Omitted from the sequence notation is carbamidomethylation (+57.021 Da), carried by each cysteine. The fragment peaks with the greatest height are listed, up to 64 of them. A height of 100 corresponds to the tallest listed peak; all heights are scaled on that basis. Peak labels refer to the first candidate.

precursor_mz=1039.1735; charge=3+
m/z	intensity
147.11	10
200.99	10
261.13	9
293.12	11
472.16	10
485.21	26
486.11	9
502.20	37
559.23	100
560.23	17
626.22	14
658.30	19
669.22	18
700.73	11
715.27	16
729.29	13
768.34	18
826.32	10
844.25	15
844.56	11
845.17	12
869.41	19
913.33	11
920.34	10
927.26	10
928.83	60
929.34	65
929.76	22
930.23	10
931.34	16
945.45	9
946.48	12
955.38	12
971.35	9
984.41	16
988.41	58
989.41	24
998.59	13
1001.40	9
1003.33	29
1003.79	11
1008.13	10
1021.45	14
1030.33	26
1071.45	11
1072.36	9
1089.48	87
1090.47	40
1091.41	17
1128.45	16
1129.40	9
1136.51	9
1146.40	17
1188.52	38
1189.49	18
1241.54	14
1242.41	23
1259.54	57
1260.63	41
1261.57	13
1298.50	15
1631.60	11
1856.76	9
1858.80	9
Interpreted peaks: 147.11 = y1 | 200.99 = b2 | 261.13 = y3 | 472.16 = b5 | 485.21 = y6-NH3 | 486.11 = y6-NH3 13C | 502.20 = y6 | 559.23 = y7 | 560.23 = y7 13C | 626.22 = b7-H2O | 658.30 = y8 | 715.27 = b8 | 729.29 = y9 | 826.32 = b9-H2O or y10-H2O | 844.25 = b9 or y10 | 913.33 = y11-H2O | 928.83 = y22++ or b21++ | 931.34 = y11 | 945.45 = b10 | 955.38 = b22-H2O++ | 971.35 = y12-NH3 | 984.41 = b11-H2O | 988.41 = y12 | 989.41 = y12 13C | 1071.45 = b12-H2O or y13-H2O | 1089.48 = y13 or b12 | 1128.45 = b13-H2O | 1129.40 = b13-H2O 13C | 1136.51 = y27++ or b26++ | 1146.40 = b13 | 1188.52 = y14 | 1189.49 = y14 13C | 1241.54 = b14-H2O or y15-H2O | 1259.54 = y15 or b14 | 1298.50 = b30-H2O++ | 1631.60 = y19 | 1856.76 = y22 or b21
Best candidate: VTAAEATAETGSGLPGAGSDLAVTGSDAVGPGSGGK
Assignment confidence: very strong
Next best: none close
Molecular formula: C128H211N37O53; Monoisotopic mass: 3114.4953 Da; Precursor error: +1.1 ppm; Taxon: Mus musculus; Precursor neutral mass: 3114.499 Da

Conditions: Sample source (organism): Mus musculus. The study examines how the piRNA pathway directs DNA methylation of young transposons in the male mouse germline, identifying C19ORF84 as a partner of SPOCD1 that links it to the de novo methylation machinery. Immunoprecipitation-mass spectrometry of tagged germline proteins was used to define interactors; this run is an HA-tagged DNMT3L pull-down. Protein cleavage by trypsin. Spectra from Orbitrap Fusion Lumos, fragmentation method HCD. Fragment m/z values are accurate only to about 0.5.